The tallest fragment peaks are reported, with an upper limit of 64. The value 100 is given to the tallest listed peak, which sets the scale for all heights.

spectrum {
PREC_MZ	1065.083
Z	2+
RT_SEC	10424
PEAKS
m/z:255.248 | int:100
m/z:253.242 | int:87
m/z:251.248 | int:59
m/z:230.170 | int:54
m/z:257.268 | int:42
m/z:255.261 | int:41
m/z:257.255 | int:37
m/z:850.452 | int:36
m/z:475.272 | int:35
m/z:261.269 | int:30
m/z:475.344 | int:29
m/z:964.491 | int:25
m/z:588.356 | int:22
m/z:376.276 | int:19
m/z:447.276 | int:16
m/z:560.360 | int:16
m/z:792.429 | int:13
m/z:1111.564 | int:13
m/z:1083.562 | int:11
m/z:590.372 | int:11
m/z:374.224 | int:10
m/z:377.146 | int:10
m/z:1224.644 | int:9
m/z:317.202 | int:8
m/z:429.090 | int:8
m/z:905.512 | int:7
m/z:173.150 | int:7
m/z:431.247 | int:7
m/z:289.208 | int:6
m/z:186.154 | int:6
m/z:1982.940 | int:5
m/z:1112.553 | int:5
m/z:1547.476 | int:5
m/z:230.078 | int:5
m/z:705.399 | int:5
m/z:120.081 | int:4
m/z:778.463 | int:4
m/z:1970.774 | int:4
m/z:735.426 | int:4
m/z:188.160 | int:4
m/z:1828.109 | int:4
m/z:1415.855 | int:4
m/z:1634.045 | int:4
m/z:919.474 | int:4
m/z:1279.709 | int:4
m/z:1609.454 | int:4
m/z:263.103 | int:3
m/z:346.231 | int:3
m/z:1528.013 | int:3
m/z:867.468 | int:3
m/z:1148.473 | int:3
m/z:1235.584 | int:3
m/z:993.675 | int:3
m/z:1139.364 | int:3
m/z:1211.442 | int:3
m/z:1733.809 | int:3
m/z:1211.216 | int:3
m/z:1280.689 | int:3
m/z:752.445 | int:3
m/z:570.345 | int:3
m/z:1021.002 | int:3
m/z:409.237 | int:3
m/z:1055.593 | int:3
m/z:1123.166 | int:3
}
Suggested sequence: [+229.1629]-SGTIFDNFLISDDVK[+229.1629]
Confidence: secure
Alternatives: none found
Modified residues: a TMT 6/10/11-plex tag on the N-terminus and a TMT 6/10/11-plex tag on K15 | Chemical formula: C91[13C]8H155N19[15N]2O30 | Theoretical neutral mass: 2128.1458 Da | Bond coverage: 14 of 14 | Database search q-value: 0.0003 | Protein: Calreticulin (A0A3Q2G0E5) | Observed mass: 2128.151 Da | Order not shown by the fragments: none
Fragment ions: 376.276 [y1], 475.344 [y2], 590.372 [y3], 705.399 [y4], 792.429 [y5], 905.512 [y6], 1279.709 [y9], 317.202 [b1], 374.224 [b2], 475.272 [b3], 588.356 [b4], 735.426 [b5], 850.452 [b6], 964.491 [b7], 1111.564 [b8], 1224.644 [b9], 570.345 [b4-H2O], 289.208 [a1], 346.231 [a2], 447.276 [a3], 560.360 [a4], 1083.562 [a8], 377.146 [int(FDN)], 120.081 [Imm-F], 230.170 [intact tag]

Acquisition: The sample was taken from Cyprinodon variegatus. Recorded for this sample: run type: fraction series; material: liver; sex: male; TMT mix: 5 ethinyl estradiol 100 ng/L pools and 5 solvent control (DMSO) pools; time: 7 days exposure. Proteins were digested with trypsin. MS/MS acquired on LTQ Orbitrap Elite.